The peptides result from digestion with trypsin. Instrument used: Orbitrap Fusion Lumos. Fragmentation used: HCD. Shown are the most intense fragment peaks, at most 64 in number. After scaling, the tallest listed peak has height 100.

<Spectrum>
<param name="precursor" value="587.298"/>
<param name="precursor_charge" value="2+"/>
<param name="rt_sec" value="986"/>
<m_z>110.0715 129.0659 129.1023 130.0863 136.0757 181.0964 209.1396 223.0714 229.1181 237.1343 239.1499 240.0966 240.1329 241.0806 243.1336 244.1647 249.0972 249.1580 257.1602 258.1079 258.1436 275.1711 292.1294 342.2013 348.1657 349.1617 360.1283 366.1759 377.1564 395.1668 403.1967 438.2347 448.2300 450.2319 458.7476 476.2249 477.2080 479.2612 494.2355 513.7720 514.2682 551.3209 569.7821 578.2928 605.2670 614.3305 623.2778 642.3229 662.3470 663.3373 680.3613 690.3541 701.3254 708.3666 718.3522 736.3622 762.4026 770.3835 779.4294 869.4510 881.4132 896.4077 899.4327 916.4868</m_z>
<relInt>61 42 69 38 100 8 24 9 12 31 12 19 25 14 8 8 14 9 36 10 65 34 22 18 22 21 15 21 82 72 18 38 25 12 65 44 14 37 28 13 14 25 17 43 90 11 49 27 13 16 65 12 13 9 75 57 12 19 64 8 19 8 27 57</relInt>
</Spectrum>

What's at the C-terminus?
Lysine, i.e. K.

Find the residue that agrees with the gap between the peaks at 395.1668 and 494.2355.
The residue matching the gap of 99.0687 is valine (V), residue mass 99.0684.

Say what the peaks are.
110.0715 is immonium H, 129.1023 is y1-H2O, 130.0863 is y1-NH3, 136.0757 is immonium Y, 209.1396 is int HV-CO, 229.1181 is int VE, 237.1343 is int HV, 240.0966 is b2-H2O, 241.0806 is b2-NH3, 243.1336 is int EL, 257.1602 is y2-H2O, 258.1079 is b2, 258.1436 is y2-NH3, 275.1711 is y2, 292.1294 is int YQ, 342.2013 is int VEL, 348.1657 is int HVE-H2O, 366.1759 is int HVE, 377.1564 is b3-H2O, 395.1668 is b3, 438.2347 is y3, 450.2319 is y7-NH3(2+), 458.7476 is y7(2+), 476.2249 is b4-H2O, 477.2080 is b4-NH3, 479.2612 is int HVEL, 494.2355 is b4, 513.7720 is y8-H2O(2+), 514.2682 is y8-NH3(2+), 551.3209 is y4, 578.2928 is prec-H2O(2+), 605.2670 is b5-H2O, 623.2778 is b5, 662.3470 is y5-H2O, 663.3373 is y5-NH3, 680.3613 is y5, 708.3666 is a6, 718.3522 is b6-H2O, 736.3622 is b6, 762.4026 is y6-NH3, 779.4294 is y6, 881.4132 is b7-H2O, 899.4327 is b7, 916.4868 is y7

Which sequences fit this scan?
EQHVELYQK
Confidence: very high

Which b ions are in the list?
b2, b3, b4, b5, b6 and b7.

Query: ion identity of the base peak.
The ion immonium Y gives the peak at m/z 136.0757; it corresponds to the immonium ion of tyrosine.

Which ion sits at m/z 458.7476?
It is y7(2+) at m/z 458.7476: the last 7 residues (HVELYQK), charge 2+.